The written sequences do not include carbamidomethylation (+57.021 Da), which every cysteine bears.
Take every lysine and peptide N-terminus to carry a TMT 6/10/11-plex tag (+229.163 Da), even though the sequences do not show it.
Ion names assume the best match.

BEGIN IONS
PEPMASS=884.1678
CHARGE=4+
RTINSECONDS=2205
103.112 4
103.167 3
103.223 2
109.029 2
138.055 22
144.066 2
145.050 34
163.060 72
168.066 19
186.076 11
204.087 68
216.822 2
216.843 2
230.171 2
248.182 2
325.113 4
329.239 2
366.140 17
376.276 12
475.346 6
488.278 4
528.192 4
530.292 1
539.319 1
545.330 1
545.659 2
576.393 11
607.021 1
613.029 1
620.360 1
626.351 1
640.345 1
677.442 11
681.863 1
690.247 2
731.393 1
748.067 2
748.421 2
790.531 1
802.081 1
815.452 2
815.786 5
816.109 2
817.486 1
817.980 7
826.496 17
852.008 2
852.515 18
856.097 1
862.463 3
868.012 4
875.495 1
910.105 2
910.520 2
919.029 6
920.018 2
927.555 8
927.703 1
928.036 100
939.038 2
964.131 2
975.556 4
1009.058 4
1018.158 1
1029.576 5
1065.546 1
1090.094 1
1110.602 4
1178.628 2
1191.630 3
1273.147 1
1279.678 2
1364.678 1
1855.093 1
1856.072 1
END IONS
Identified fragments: 138.055 is ox HexNAc fragment | 144.066 is ox HexNAc fragment | 168.066 is ox HexNAc-2H2O | 186.076 is ox HexNAc-H2O | 204.087 is ox HexNAc | 230.171 is tag ion | 329.239 is b1 | 366.140 is ox HexHexNAc | 376.276 is y1 | 475.346 is y2 | 528.192 is ox Hex2HexNAc | 576.393 is y3 | 620.360 is b4 | 677.442 is y4 | 731.393 is b5-NH3 | 748.421 is b5 | 790.531 is y5 | 826.496 is Y0²⁺ | 862.463 is b6 | 928.036 is Y1²⁺ | 975.556 is b7 | 1029.576 is Y2²⁺ | 1110.602 is Y3²⁺ | 1191.630 is Y4²⁺
Top candidate: VFGSQNLTTVK with an N-glycan of about 1882 Da, composition not settled
Match probability: 0.90
Neutral mass: 3532.642 Da

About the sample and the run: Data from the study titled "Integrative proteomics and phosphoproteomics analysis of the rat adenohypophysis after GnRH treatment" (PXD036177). Sample: Rattus norvegicus. Experimental condition: material: adenohypophysis; multiplexed conditions: negative control and GnRH (gonadorelin) treated. Digestion of the proteins employed trypsin. Fragmentation was carried out by HCD, with Q Exactive HF as the instrument.